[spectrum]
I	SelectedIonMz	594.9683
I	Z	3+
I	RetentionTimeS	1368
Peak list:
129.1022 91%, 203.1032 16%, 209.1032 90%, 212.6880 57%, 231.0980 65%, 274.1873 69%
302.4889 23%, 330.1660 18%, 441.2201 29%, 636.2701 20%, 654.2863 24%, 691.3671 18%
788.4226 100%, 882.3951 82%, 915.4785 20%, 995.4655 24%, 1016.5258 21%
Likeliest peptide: HAGETGTIDLPLHERH, probability 90%
Mods: none | Formula: C76H119N25O25 | Calculated mass: 1781.8809 Da | Matched intensity: 66% | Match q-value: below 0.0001 | Order not shown by the fragments: H1-A2, G3-T7, L12-H13, E14-H16
Peak labels: 788.42 y6 | 209.10 b2 | 882.40 b9 | 231.10 internal ET | 441.22 y3 | 654.29 b7 | 995.47 b10 | 1016.53 y8 | 636.27 b7-H2O | 691.37 y5 | 330.17 internal TID | 203.10 internal ET-CO

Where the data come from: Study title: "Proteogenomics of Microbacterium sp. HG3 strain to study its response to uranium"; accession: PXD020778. The sample comes from Microbacterium sp. Sample conditions: strain: HG3. The digest was prepared with trypsin. The instrument used was Q Exactive HF.